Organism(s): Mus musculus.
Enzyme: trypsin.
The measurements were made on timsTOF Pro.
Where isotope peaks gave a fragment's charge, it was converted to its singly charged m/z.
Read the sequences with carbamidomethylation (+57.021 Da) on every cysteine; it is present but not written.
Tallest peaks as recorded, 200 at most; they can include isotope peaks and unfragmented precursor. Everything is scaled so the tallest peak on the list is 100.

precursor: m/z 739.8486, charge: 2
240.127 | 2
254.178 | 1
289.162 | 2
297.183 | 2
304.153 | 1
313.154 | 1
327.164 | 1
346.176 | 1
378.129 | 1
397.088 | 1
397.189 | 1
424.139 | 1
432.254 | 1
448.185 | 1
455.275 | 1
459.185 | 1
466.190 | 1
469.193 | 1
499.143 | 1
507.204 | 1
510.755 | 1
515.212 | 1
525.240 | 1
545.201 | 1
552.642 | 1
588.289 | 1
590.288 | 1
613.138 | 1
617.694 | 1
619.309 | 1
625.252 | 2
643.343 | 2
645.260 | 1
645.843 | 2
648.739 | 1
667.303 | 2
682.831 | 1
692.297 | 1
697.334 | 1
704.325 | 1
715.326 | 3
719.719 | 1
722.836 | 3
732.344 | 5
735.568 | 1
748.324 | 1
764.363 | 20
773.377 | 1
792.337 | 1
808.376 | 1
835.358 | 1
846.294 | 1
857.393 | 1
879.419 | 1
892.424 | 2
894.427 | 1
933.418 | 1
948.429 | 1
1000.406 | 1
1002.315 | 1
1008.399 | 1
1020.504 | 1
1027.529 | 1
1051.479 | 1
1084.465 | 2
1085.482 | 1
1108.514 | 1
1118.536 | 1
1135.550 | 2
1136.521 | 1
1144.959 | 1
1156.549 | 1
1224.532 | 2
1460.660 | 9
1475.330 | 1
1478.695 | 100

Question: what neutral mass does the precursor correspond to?
1477.683 Da, i.e. (m/z − 1.00728) × 2.

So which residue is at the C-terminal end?
R = arginine.

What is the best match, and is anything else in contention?
* NQTDKQPSGSFNR | 0.99

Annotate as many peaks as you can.
y_2 289.162; b_4 459.185; y_9^2+ 510.755; y_6 667.303; y_12^2+ 682.831; b_6-18 697.334; b_6 715.326; y_7 764.363; y_8 892.424; y_9 1020.504; y_10-17 1118.536; y_10 1135.550; p 1478.695